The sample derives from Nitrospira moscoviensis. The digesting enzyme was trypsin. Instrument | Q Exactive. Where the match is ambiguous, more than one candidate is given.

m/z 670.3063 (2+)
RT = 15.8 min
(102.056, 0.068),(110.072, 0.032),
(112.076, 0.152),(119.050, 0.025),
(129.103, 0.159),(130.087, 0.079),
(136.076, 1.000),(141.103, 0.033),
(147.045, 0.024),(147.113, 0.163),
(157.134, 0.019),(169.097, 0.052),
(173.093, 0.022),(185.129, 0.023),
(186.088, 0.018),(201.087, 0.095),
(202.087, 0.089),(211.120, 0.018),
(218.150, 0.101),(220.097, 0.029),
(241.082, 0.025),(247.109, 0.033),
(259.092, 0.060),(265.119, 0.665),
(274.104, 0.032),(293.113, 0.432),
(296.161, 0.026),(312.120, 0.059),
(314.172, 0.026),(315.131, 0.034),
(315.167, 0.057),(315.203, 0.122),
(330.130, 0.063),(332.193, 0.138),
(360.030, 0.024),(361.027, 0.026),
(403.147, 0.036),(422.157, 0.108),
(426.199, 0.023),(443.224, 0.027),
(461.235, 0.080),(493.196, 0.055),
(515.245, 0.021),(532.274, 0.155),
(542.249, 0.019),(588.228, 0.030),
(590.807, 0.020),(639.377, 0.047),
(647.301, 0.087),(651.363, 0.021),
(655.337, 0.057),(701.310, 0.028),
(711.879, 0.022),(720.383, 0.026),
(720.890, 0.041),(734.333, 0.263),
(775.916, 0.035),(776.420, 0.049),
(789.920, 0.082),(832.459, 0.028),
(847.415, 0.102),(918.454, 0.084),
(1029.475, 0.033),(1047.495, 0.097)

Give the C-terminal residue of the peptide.
K, lysine.

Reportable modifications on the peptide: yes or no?
No, none to report.

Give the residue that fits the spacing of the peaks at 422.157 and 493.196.
Subtraction gives 71.039, which matches the residue mass of alanine (A) (71.037).

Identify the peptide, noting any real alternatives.
1. YEEALSDAENAK, 99%

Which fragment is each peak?
102.056: imm. E
129.103: y1-H2O
130.087: y1-NH3
136.076: imm. Y
147.113: y1
157.134: AL-CO internal
173.093: EA-CO internal
185.129: AL internal
186.088: NA internal
201.087: EA internal
218.150: y2
241.082: EE-H2O internal
259.092: EE internal
265.119: a2
274.104: SDA internal
293.113: b2
296.161: EAL-H2O internal
312.120: EEA-H2O internal
314.172: EAL internal
315.131: AEN internal
315.167: y3-NH3
330.130: EEA internal
332.193: y3
403.147: SDAE internal
422.157: b3
443.224: y4-H2O
461.235: y4
493.196: b4
515.245: y5-NH3
532.274: y5
647.301: y6
734.333: y7
847.415: y8
918.454: y9
1047.495: y10

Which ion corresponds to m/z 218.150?
The ion at m/z 218.150 is y2, corresponding to the last 2 residues (AK), charge 1+.